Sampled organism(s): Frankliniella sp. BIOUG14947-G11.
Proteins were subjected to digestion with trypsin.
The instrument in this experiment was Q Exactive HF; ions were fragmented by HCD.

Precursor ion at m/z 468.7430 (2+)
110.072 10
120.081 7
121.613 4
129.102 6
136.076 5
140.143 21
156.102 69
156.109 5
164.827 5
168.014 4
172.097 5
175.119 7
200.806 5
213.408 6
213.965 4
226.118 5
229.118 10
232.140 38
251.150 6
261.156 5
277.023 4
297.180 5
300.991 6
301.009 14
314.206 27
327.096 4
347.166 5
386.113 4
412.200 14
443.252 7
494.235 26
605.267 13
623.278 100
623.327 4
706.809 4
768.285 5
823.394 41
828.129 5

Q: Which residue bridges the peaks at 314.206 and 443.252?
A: Gap 129.046: glutamate (E), residue mass 129.043.

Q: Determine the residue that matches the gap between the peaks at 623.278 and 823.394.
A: Gap: 200.116 | Match: lysine (K) with lactylation | Residue mass: 200.116

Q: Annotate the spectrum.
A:
175.119  y1 +R
232.140  y2 +G
347.166  y3 +D
494.235  y4 +F
623.278  y5 +E
823.394  y6 +K[+72.0211]
412.200  y6(2+)
314.206  b2 +LK[+72.0211]
443.252  b3 +E
605.267  y5-H2O
297.180  b2-NH3
120.081  F immonium

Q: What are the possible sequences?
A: LK[+72.0211]EFDGR, 90%

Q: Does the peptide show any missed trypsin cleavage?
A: Missed cleavages: none.

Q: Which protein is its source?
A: Troponin T isoform X2 (LOC113203196, A0A9C6UA30, Frankliniella occidentalis), residues 313 to 319.

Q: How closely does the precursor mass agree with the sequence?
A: Expected m/z 468.7429; deviation +0.2 ppm.

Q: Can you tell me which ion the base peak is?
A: Ion y5 is the peak at m/z 623.278: the last 5 residues (EFDGR), charge 1+.